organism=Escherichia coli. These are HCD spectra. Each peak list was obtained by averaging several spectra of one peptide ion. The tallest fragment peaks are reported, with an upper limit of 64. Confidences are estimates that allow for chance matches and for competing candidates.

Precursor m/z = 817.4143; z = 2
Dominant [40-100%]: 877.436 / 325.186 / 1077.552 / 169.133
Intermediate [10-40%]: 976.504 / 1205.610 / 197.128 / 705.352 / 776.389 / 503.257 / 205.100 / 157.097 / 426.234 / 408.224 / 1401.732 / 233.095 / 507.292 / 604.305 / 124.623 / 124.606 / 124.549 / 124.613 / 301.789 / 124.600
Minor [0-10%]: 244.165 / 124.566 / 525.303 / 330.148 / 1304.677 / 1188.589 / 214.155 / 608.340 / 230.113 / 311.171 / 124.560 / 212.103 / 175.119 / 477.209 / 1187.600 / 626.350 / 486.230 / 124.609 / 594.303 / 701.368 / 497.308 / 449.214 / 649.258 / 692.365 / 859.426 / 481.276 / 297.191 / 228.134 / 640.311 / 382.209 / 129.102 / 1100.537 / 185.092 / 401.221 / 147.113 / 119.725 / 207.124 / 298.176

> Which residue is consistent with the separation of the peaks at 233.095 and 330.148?
The gap is 97.053, which matches proline (P), residue mass 97.053.

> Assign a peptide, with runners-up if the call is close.
TMPVQTVTATTPSGSR
P(correct): 99%

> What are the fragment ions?
877.436 y9, 325.186 int. PVQ, 1077.552 y11, 169.133 int. PV-CO, 976.504 y10, 1205.610 y12, 197.128 int. PV, 705.352 y7, 776.389 y8, 503.257 y5, 205.100 a2, 157.097 int. PS-CO, 426.234 int. PVQT, 1401.732 y14, 233.095 b2, 604.305 y6, 525.303 int. PVQTV, 330.148 b3, 1304.677 y13, 1188.589 y12-NH3, 230.113 int. QT, 212.103 int. QT-H2O, 175.119 y1, 1187.600 y12-H2O, 626.350 int. PVQTVT, 486.230 y5-NH3, 594.303 y12-H2O++, 701.368 y14++, 692.365 y14-H2O++, 859.426 y9-H2O, 228.134 int. VQ, 640.311 b6-H2O, 185.092 int. PS